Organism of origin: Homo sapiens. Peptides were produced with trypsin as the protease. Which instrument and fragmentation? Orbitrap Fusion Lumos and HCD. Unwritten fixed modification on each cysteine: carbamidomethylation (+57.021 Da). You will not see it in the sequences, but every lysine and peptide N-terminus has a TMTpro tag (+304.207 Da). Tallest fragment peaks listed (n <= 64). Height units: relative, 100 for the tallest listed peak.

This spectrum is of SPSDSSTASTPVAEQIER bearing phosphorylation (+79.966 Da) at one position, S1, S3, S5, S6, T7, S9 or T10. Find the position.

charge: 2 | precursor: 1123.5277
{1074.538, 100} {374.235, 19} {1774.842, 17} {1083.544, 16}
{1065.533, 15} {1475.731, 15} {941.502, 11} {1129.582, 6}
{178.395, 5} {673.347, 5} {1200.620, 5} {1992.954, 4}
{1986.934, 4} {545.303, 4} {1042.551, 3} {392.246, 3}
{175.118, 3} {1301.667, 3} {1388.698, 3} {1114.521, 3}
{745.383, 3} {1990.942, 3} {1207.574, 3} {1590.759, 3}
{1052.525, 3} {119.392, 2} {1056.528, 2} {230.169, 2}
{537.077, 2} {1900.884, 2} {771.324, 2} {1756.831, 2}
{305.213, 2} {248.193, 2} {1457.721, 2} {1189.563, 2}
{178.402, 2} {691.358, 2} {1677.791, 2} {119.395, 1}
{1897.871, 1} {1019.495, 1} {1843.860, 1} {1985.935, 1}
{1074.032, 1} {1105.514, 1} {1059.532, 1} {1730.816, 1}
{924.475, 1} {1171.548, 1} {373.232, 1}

S[+79.9663]PSDSSTASTPVAEQIER, with S1 as the site. Compatible with y16 at 1677.791 and y17 at 1774.842: S1. Not compatible: S3. y14 at 1475.731, y15 at 1590.759 and y17 at 1774.842 can be explained by S1 but not by S5. Putting the modification on S1 matches y13 at 1388.698, y14 at 1475.731 and y17 at 1774.842; putting it on S6 does not.

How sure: 99%
Peak annotations: 175.118 -> y1, 305.213 -> intact tag, 545.303 -> y4, 673.347 -> b4-H3PO4, 745.383 -> y6, 771.324 -> b4, 924.475 -> y8-NH3, 941.502 -> y8, 1019.495 -> b8-H3PO4, 1042.551 -> y9, 1074.538 -> p-H3PO4++, 1114.521 -> p-H2O++, 1129.582 -> y10, 1200.620 -> y11, 1207.574 -> b10-H3PO4, 1301.667 -> y12, 1388.698 -> y13, 1457.721 -> y14-H2O, 1475.731 -> y14, 1590.759 -> y15, 1677.791 -> y16, 1756.831 -> y17-H2O, 1774.842 -> y17